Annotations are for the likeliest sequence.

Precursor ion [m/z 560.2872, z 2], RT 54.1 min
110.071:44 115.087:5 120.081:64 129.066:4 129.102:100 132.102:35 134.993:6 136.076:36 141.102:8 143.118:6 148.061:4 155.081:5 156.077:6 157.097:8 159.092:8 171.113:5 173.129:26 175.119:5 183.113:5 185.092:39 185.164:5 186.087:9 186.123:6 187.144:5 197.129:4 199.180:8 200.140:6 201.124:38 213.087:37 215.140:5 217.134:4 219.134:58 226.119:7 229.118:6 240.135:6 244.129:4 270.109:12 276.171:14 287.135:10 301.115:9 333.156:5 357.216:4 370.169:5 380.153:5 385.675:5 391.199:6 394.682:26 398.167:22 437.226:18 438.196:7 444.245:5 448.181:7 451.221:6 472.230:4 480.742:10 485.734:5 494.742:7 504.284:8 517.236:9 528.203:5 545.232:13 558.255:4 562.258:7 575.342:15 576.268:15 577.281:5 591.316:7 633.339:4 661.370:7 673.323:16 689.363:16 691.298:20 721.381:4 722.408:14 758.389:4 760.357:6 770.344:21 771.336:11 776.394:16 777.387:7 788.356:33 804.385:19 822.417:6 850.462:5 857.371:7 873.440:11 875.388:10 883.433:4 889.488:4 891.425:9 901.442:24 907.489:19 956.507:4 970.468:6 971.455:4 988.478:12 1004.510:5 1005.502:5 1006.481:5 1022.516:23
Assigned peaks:
| m/z | ion |
|---|---|
| 132.10 | y1 +L |
| 219.13 | y2 +S |
| 575.34 | y5 +KDI |
| 722.41 | y6 +F |
| 850.46 | y7 +Q |
| 907.49 | y8 +G |
| 1022.52 | y9 +D |
| 213.09 | b2 +PD |
| 270.11 | b3 +G |
| 398.17 | b4 +Q |
| 545.23 | b5 +F |
| 788.36 | b7 +KD |
| 394.68 | b7++ |
| 901.44 | b8 +I |
| 451.22 | b8++ |
| 988.48 | b9 +S |
| 494.74 | b9++ |
| 201.12 | y2-H2O |
| 1004.51 | y9-H2O |
| 380.15 | b4-H2O |
| 770.34 | b7-H2O |
| 771.34 | b7-NH3 |
| 385.68 | b7-H2O++ |
| 883.43 | b8-H2O |
| 970.47 | b9-H2O |
| 971.46 | b9-NH3 |
| 485.73 | b9-H2O++ |
| 185.09 | a2 |
| 370.17 | a4 |
| 186.09 | internal-GQ |
| 229.12 | internal-DI |
| 244.13 | internal-KD |
| 276.17 | internal-FK |
| 301.12 | internal-DGQ |
| 333.16 | internal-GQF |
| 357.22 | internal-KDI |
| 391.20 | internal-FKD |
| 444.25 | internal-KDIS |
| 448.18 | internal-DGQF |
| 504.28 | internal-FKDI |
| 120.08 | imm(F) |
Possible sequences:
#1 PDGQFKDISL - 0.99
Modifications: none; Elemental formula: C50H78N12O17; Error: -0.8 ppm; Bonds covered: 8 of 9; Stretches of unproven order: K6-D7

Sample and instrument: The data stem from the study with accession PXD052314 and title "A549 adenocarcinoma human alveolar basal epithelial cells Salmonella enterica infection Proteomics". Organisms in this study: Escherichia coli and Homo sapiens. The experiment did not involve protease digestion of the sample. Acquired on Orbitrap Exploris 480 with HCD.